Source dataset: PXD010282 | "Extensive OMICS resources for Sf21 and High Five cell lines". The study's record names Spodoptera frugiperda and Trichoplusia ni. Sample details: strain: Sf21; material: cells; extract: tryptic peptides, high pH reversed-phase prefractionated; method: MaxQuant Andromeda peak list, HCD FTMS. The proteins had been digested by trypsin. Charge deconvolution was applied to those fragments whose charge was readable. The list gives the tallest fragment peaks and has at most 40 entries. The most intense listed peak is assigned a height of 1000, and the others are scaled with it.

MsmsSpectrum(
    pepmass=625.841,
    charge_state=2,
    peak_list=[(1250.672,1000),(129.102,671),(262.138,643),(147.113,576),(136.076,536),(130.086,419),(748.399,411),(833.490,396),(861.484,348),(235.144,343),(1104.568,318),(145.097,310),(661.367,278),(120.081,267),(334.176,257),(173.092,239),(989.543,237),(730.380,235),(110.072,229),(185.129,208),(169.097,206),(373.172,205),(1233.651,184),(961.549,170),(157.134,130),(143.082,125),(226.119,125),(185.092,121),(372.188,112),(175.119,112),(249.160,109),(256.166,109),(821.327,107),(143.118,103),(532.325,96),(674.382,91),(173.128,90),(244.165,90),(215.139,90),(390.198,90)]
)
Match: RVYLESLQDK (0.99)
Intensity explained: 63%
Neutral mass: 1249.667 Da
Residues the ladder does not order: R1-L4
Peak identities: 147.113: y1; 262.138: y2; 390.198: y3; 532.325: b4; 661.367: b5; 748.399: b6; 861.484: b7; 989.543: b8; 1104.568: b9; 129.102: y1-H2O; 130.086: y1-NH3; 372.188: y3-H2O; 373.172: y3-NH3; 833.490: a7; 961.549: a8; 1250.672: precursor; 136.076: imm Y